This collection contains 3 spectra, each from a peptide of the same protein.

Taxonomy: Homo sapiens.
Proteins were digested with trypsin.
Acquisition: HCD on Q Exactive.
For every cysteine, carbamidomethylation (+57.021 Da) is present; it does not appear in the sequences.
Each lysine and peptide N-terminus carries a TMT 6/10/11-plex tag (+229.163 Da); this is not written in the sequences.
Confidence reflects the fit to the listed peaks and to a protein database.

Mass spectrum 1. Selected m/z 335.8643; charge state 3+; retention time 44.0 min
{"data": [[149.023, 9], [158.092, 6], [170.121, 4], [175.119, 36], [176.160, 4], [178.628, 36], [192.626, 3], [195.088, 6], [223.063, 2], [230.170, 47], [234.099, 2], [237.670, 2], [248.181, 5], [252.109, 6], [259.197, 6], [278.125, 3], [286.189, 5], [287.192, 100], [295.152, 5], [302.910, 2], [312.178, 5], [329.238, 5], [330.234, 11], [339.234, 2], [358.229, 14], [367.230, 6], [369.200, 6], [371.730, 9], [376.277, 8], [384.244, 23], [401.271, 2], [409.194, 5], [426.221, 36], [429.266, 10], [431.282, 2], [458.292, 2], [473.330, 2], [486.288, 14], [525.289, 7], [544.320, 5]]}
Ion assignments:
* 175.119 = y1
* 312.178 = y2
* 369.200 = y3
* 426.221 = y4
* 525.289 = y5
* 287.192 = b1
* 384.244 = b2
* 158.092 = y1-NH3
* 295.152 = y2-NH3
* 409.194 = y4-NH3
* 259.197 = a1
* 195.088 = int(GH)
* 252.109 = int(GGH)
* 230.170 = intact tag
Top hit: GPPVGGHR - near certain

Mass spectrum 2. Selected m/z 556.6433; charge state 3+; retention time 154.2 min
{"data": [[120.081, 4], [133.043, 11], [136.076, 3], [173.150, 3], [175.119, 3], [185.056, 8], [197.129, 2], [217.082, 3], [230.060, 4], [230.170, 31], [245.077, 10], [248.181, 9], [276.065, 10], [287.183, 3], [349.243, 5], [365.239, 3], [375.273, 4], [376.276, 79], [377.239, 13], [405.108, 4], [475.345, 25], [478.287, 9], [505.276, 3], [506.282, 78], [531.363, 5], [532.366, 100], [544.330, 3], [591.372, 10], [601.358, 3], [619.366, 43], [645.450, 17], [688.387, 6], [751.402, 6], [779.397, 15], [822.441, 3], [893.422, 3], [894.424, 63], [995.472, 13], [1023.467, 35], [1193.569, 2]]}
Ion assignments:
* 376.276 = y1
* 475.345 = y2
* 532.366 = y3
* 645.450 = y4
* 377.239 = b1
* 506.282 = b2
* 619.366 = b3
* 779.397 = b4
* 894.424 = b5
* 1023.467 = b6
* 1193.569 = b8
* 601.358 = b3-H2O
* 349.243 = a1
* 478.287 = a2
* 591.372 = a3
* 751.402 = a4
* 995.472 = a6
* 217.082 = int(DE-CO)
* 245.077 = int(DE)
* 276.065 = int(CD)
* 405.108 = int(CDE)
* 120.081 = immonium F
* 133.043 = immonium C(cam)
* 230.170 = intact tag
Top hit: FEICDELGVK - near certain

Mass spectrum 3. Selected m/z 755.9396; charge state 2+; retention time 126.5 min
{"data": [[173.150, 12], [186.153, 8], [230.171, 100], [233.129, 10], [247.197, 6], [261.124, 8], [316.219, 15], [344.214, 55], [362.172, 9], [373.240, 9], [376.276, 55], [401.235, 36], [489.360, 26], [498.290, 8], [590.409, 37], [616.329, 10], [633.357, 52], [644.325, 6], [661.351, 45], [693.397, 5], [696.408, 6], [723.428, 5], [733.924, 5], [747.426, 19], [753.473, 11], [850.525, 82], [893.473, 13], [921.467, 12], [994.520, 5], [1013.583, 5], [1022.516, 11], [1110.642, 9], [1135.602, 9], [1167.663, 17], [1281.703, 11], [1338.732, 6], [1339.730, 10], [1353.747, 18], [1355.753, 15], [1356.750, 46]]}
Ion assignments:
* 376.276 = y1
* 489.360 = y2
* 590.409 = y3
* 753.473 = y4
* 850.525 = y5
* 1013.583 = y6
* 1110.642 = y7
* 1167.663 = y8
* 344.214 = b1
* 401.235 = b2
* 498.290 = b3
* 661.351 = b4
* 921.467 = b6
* 1022.516 = b7
* 1135.602 = b8
* 644.325 = b4-NH3
* 316.219 = a1
* 373.240 = a2
* 633.357 = a4
* 893.473 = a6
* 994.520 = a7
* 747.426 = precursor-NH3²⁺
* 233.129 = int(PY-CO)
* 261.124 = int(PY)
* 362.172 = int(PYT)
* 230.171 = intact tag
Top hit: NGPYPYTLK - near certain

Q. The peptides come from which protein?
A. Heterogeneous nuclear ribonucleoprotein L (HNRNPL, P14866).

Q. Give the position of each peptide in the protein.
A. GPPVGGHR (346-353), FEICDELGVK (518-527), NGPYPYTLK (571-579).

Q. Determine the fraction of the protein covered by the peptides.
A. Coverage: 27 of 589 residues, 5%.